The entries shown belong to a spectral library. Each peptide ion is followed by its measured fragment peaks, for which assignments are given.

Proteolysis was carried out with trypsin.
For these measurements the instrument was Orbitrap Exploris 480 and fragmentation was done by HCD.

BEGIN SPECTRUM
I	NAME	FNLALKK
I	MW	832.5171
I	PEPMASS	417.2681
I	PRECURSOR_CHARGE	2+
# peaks
104.053 <1>
110.072 <2>
120.081 <100> imm. F
129.103 <25> y1-H2O
130.087 <4> y1-NH3
141.103 <4>
147.114 <10> y1
158.093 <1>
165.103 <2>
175.088 <2>
175.119 <5>
191.118 <3>
199.182 <2>
200.140 <15> internal NL-CO
217.098 <13>
227.177 <2>
228.136 <3> internal NL
234.125 <6> a2
245.094 <9> b2-NH3
257.199 <2> y2-H2O
262.120 <33> b2
272.177 <2>
275.209 <8> y2
288.205 <3>
308.689 <2>
313.225 <2> internal ALK
324.195 <1>
328.236 <1>
330.184 <3>
341.220 <4>
343.735 <2> y6^2
346.247 <19>
375.204 <7> b3
399.237 <1>
400.234 <1>
408.755 <7> parent-NH3^2
412.257 <2> internal NLAL
443.266 <6>
459.331 <20> y4
534.289 <7>
572.300 <1>
572.416 <31> y5
616.368 <3>
652.409 <1>
669.433 <11> y6-NH3
686.460 <28> y6
697.428 <11>
705.428 <2>
720.369 <5>
733.366 <1>
END SPECTRUM
Confidence in the match: fairly confident, 95%

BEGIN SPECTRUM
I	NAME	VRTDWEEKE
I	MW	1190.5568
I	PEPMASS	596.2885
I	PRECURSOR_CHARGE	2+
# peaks
101.108 <1> imm. K
101.828 <4>
102.056 <12> imm. E
110.072 <2>
129.103 <99>
129.113 <1> imm. R
130.051 <2> y1-H2O
130.066 <5>
147.113 <2>
148.061 <7> y1
187.145 <2>
222.124 <2>
239.152 <7> b2-NH3
240.135 <28>
256.178 <2> b2
258.146 <5> y2-H2O
259.130 <5> y2-NH3
276.157 <24> y2
315.673 <2>
316.128 <1> internal WE
351.167 <2>
369.176 <2>
380.197 <1>
387.190 <10> y3-H2O
394.194 <2> b6^2
403.159 <1>
405.200 <10> y3
412.183 <1>
455.229 <1> b4-NH3
472.174 <2>
472.254 <29> b4
472.340 <1>
483.219 <2>
513.753 <2> b8-H2O^2
522.758 <2> b8^2
525.265 <1>
531.768 <14>
532.276 <5>
534.241 <2> y4
568.298 <2>
573.276 <2>
578.279 <5>
582.368 <2>
587.283 <19> parent-H2O^2
588.274 <3>
658.333 <20> b5
720.326 <5> y5
759.384 <13> a6
762.402 <2>
770.349 <1> b6-NH3
787.189 <1>
787.377 <67> b6
787.570 <1>
787.651 <1>
836.385 <2>
870.415 <2>
879.428 <1>
888.424 <29> a7
898.415 <6> b7-H2O
916.421 <100> b7
933.455 <7>
936.403 <2> y7
1044.520 <8> b8
1045.508 <4>
END SPECTRUM
Confidence in the match: confident, 99%